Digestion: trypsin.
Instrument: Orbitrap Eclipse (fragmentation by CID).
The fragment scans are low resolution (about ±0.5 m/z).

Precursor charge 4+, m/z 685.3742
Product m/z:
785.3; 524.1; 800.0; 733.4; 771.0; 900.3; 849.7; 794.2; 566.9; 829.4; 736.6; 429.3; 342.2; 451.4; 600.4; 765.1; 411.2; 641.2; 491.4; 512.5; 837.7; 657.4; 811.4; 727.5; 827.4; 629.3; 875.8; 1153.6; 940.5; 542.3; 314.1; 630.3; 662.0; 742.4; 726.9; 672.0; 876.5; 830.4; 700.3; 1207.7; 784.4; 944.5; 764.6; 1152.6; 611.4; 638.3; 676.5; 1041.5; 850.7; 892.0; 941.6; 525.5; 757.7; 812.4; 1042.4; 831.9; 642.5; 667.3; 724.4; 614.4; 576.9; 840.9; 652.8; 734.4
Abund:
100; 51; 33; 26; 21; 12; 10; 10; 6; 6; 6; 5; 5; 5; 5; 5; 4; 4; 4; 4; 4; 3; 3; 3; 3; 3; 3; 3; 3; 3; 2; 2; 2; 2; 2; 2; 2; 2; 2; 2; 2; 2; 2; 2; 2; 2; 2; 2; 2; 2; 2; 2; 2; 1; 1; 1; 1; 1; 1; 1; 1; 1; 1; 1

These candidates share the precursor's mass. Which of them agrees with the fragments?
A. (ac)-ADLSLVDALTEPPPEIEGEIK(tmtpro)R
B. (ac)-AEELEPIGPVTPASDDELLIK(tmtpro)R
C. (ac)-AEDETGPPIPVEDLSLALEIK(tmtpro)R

Candidate A, (ac)-ADLSLVDALTEPPPEIEGEIK(tmtpro)R. Count the b and y ions that match: 23 for A, 4 for B and 4 for C.

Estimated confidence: confident, 99%
Assignments: 736.6 = y10(2+), 785.3 = y11(2+), 524.1 = y11(3+), 900.3 = y13(2+), 733.4 = y17(3+), 771.0 = y18(3+), 800.0 = y19(3+), 342.2 = b3, 429.3 = b4, 542.3 = b5, 641.2 = b6, 827.4 = b8, 940.5 = b9, 411.2 = b4-H2O, 314.1 = a3, 794.2 = y19-H2O(3+) or y19-NH3(3+), 849.7 = y12(2+) or y4, 941.6 = b9+i